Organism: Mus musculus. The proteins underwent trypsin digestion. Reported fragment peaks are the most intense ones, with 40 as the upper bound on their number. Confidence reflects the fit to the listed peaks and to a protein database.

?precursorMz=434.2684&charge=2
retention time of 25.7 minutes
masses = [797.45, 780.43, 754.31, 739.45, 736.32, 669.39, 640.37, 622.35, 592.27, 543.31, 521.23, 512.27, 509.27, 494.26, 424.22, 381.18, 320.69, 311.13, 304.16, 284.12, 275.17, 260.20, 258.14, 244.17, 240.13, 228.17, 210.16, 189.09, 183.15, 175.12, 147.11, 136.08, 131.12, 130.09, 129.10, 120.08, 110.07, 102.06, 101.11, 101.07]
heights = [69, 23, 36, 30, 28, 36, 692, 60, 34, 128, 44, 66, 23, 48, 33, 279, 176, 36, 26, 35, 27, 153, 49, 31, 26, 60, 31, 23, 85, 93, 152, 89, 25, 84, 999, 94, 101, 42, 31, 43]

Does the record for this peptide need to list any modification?
No, nothing to report.

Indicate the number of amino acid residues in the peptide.
Number of residues: 8.

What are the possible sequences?
- KVPPADLK (0.99)

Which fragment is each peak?
y1 147.11, y2 260.20, y5 543.31, y6 640.37, y6^2 320.69, b2 228.17, y1-H2O 129.10, y1-NH3 130.09, y6-H2O 622.35, b2-H2O 210.16, a1 101.11, int. PAD 284.12, int. PPAD 381.18, int. PPADL 494.26

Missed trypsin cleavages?
1, after K1.